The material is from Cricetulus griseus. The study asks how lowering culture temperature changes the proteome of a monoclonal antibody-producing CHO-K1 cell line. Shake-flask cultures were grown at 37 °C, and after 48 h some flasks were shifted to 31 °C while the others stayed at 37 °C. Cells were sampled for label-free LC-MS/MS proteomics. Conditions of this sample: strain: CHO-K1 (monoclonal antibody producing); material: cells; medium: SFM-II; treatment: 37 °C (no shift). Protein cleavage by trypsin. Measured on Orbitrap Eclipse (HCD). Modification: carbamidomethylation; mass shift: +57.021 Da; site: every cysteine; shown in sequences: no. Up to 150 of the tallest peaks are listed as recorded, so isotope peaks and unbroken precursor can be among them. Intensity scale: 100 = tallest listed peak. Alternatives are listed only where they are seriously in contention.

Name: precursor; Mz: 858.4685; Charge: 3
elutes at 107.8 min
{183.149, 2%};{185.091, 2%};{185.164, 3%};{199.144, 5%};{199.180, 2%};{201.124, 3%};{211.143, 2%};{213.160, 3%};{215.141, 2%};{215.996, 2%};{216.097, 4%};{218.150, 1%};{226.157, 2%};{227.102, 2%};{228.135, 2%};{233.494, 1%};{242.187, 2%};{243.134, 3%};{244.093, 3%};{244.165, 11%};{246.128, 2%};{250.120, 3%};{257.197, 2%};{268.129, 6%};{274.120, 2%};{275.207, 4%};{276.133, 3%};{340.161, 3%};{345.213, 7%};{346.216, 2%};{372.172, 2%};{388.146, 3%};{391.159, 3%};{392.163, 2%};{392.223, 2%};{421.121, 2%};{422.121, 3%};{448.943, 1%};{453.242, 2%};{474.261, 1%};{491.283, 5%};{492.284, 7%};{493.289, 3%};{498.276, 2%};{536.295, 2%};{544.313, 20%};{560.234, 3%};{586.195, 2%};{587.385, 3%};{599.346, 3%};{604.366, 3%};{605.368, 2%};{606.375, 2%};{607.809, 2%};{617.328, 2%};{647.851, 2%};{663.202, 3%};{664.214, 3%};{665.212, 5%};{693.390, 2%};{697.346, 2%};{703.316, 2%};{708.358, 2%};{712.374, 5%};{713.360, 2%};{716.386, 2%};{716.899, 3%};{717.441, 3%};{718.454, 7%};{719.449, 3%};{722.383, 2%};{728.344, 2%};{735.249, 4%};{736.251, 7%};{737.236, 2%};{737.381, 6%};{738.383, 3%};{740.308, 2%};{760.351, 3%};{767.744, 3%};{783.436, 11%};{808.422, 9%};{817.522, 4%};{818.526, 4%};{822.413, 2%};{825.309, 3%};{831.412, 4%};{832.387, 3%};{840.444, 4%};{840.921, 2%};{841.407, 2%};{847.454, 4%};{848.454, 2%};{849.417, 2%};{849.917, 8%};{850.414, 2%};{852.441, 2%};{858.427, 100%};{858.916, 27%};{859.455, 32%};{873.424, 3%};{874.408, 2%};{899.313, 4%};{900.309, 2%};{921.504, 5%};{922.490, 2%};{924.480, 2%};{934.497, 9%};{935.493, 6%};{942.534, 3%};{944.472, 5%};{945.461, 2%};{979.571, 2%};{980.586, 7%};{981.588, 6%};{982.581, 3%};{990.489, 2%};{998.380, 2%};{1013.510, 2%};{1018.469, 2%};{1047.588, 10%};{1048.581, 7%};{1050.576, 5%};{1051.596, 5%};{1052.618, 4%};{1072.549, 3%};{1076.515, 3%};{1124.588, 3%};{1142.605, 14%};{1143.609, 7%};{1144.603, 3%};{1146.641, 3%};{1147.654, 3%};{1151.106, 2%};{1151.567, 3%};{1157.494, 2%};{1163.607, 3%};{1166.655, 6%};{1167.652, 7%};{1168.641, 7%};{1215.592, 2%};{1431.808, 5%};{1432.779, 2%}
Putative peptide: VVIKFPEEEAPSTVLSQNLFTPK
Certainty: secure
Modifications: none | Elemental formula: C119H189N27O36 | Calculated monoisotopic mass: 2572.3789 Da | Precursor mass error: +1.9 ppm | Intensity explained: 18% | Bond coverage: 13 of 22 | Measured neutral mass: 2572.384 Da | Specificity: one end was not made by the enzyme | Stretches of unproven order: I3-F5, P11-T13, Q17-L19, P22-K23
Assigned peaks: 199.14: b2, 244.17: y2, 345.21: y3, 346.22: y3 M+1, 474.26: y4-H2O, 492.28: y4, 493.29: y4 M+1, 536.30: b9^2, 587.39: b5, 716.39: y13^2, 847.45: y7, 848.45: y7 M+1, 934.50: y8, 935.49: y8 M+1, 942.53: b8, 945.46: y17^2, 1047.59: y9, 1124.59: b10-H2O, 1142.61: b10, 1143.61: b10 M+1, 1144.60: b10 M+2, 1146.64: y10, 1147.65: y10 M+1, 1431.81: y13